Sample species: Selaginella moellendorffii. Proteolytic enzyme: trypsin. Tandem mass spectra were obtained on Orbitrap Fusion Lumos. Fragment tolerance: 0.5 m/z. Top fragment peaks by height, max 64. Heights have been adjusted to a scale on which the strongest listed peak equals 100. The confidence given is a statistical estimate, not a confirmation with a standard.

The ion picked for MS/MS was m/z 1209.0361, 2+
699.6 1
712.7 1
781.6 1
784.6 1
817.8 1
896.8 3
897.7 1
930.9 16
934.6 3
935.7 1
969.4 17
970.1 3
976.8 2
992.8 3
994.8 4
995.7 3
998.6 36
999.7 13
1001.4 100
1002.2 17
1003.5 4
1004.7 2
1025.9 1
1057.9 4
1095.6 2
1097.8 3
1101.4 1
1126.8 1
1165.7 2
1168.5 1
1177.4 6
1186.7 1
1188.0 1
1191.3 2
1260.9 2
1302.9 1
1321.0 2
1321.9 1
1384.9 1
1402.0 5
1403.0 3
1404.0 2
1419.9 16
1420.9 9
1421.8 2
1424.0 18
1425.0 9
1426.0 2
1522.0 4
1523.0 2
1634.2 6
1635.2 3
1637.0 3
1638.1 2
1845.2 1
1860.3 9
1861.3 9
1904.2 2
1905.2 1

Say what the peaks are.
998.6 -> y8; 1097.8 -> y9 +V; 1522.0 -> y12 +NM(+15.99)Y; 1637.0 -> y13 +D; 1904.2 -> y16 +PGI; 1001.4 -> y17²⁺ +P; 1057.9 -> y18²⁺ +L; 896.8 -> b9; 1419.9 -> b13; 1402.0 -> b13-H2O; 897.7 -> b9 13C; 999.7 -> y8 13C; 1403.0 -> b13-H2O 13C; 1420.9 -> b13 13C; 1523.0 -> y12 13C; 1638.1 -> y13 13C; 1905.2 -> y16 13C

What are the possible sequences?
#1 SESLPPGIDNM(+15.99)YVPSDETFM(+15.99)R | 0.99

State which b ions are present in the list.
b9 and b13.